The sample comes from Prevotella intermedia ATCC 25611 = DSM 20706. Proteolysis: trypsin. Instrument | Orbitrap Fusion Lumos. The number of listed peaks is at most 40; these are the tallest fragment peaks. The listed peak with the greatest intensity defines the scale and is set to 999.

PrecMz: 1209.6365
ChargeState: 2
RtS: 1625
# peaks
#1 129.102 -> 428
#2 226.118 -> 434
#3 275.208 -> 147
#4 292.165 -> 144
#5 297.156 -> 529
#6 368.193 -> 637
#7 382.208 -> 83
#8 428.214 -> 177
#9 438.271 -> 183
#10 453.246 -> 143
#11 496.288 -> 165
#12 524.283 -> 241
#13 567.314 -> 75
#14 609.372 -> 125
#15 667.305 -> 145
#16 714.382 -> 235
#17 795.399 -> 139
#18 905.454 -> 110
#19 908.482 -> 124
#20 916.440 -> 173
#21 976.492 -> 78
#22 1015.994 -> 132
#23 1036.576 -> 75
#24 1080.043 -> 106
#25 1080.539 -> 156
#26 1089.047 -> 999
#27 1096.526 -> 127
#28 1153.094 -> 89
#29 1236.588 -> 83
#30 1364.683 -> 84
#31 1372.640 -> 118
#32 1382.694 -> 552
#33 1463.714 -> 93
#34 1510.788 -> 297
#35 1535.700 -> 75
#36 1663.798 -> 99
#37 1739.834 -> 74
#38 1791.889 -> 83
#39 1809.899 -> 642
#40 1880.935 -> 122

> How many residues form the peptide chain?
It contains 21 residues.

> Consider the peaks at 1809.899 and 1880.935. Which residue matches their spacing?
Gap of 71.036 observed, consistent with residue mass 71.037 for alanine (A).

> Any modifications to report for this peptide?
No, there is none to report.

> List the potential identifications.
IKPQAAPSDKPQQLSDFEYKK (99%)

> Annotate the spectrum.
129.102 [y1-18], 226.118 [internal PQ], 275.208 [y2], 292.165 [internal YK], 297.156 [internal PQA], 368.193 [internal PQAA], 428.214 [internal PSDK], 438.271 [y3], 567.314 [y4], 609.372 [b6], 714.382 [y5], 905.454 [y15(2+)], 908.482 [b9], 916.440 [y7], 976.492 [y17(2+)], 1036.576 [b10], 1080.043 [y19-18(2+)], 1080.539 [y19-17(2+)], 1089.047 [y19(2+)], 1153.094 [y20(2+)], 1364.683 [y11-18], 1382.694 [y11], 1510.788 [y12], 1791.889 [y15-18], 1809.899 [y15], 1880.935 [y16]

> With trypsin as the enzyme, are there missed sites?
1, on the C-terminal side of K20.